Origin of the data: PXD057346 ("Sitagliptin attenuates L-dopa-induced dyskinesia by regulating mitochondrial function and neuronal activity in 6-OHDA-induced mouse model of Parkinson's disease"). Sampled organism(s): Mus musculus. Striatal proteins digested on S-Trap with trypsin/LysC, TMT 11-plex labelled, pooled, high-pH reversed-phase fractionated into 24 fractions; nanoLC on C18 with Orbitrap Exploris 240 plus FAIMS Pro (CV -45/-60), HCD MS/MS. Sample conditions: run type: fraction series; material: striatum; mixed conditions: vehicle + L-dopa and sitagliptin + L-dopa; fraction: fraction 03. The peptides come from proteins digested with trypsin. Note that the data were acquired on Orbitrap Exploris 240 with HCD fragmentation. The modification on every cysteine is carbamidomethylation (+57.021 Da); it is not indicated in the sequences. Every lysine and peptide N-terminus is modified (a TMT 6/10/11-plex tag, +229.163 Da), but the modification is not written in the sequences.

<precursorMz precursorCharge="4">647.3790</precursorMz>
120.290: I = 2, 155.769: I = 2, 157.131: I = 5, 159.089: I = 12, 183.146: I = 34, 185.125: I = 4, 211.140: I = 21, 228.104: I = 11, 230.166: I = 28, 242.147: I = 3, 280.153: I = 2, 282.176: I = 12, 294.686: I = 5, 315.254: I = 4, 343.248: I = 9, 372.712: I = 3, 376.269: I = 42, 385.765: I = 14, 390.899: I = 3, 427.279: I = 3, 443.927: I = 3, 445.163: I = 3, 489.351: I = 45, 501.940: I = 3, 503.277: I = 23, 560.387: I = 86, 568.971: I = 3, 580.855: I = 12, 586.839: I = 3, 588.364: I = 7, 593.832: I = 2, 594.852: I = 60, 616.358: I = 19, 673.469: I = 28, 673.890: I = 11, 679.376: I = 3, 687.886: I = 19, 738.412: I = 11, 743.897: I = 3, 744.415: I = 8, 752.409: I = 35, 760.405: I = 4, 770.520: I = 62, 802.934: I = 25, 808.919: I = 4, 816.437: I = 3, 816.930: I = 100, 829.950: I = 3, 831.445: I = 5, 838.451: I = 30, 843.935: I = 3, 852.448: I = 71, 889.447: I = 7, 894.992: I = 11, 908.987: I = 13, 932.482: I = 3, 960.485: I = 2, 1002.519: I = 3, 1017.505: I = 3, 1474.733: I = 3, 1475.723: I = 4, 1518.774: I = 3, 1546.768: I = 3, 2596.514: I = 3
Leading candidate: LCIQSKWEEAIPLALK (0.99)
Molecular formula: C111[13C]12H203N24[15N]3O30S; Theoretical neutral mass: 2585.5224 Da; Bonds covered: 15 of 15; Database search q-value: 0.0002; Neutral mass: 2585.487 Da
Identified fragments:
- 157.131: AI-CO internal
- 159.089: imm W
- 183.146: IP-CO internal
- 185.125: AI internal
- 211.140: IP internal
- 230.166: tag ion
- 242.147: IQ internal
- 282.176: AIP internal
- 315.254: a1
- 343.248: b1
- 376.269: y1
- 385.765: y5++
- 445.163: WEE internal
- 489.351: y2
- 503.277: b2
- 560.387: y3
- 588.364: a3
- 594.852: b6++
- 616.358: b3
- 673.469: y4
- 679.376: b7-NH3++
- 687.886: b7++
- 743.897: b8-NH3++
- 744.415: b4
- 752.409: b8++
- 760.405: SKWE internal
- 770.520: y5
- 816.930: b9++
- 831.445: b5
- 843.935: b10-NH3++
- 852.448: b10++
- 908.987: b11++